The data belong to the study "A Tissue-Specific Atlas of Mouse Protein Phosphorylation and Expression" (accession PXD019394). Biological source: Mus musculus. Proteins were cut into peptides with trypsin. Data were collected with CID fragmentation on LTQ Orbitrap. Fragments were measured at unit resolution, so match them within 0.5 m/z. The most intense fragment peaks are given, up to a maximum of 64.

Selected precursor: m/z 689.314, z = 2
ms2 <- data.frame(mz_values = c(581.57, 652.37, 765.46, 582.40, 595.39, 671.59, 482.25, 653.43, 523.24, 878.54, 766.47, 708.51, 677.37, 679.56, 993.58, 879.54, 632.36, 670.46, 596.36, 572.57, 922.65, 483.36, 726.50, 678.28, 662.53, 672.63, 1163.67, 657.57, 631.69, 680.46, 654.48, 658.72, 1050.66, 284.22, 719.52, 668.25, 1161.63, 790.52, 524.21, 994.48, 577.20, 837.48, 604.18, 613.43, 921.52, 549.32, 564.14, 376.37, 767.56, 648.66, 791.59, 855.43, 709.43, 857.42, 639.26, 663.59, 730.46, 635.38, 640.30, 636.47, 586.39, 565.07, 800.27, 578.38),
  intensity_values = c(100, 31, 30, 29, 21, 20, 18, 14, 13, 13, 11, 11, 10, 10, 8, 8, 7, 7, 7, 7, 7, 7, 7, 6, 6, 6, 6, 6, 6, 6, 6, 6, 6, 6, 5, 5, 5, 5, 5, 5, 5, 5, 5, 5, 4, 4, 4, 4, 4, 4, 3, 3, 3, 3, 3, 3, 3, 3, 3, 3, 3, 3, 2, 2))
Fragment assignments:
376.37 → y3
523.24 → y4
652.37 → y5
765.46 → y6
878.54 → y7
993.58 → y8
1161.63 → y10
581.57 → y10++
613.43 → b6
726.50 → b7
855.43 → b8
635.38 → y5-NH3
482.25 → b5-H2O
595.39 → b6-H2O
708.51 → b7-H2O
837.48 → b8-H2O
483.36 → b5-H2O M+1
524.21 → y4 M+1
596.36 → b6-H2O M+1
653.43 → y5 M+1
709.43 → b7-H2O M+1
766.47 → y6 M+1
879.54 → y7 M+1
994.48 → y8 M+1
ID: ESPADLLEM[+15.9949]NDK
Confidence: secure, 99%
Not ruled out: none
PTMs: oxidation on M9
Formula: C56H92N14O24S
Intensity explained: 59%
Bond coverage: 7 of 11
Source protein: Reticulon-3 (Rtn3, Q9ES97)
Residues the ladder does not order: E1-S2, P3-A4, N10-K12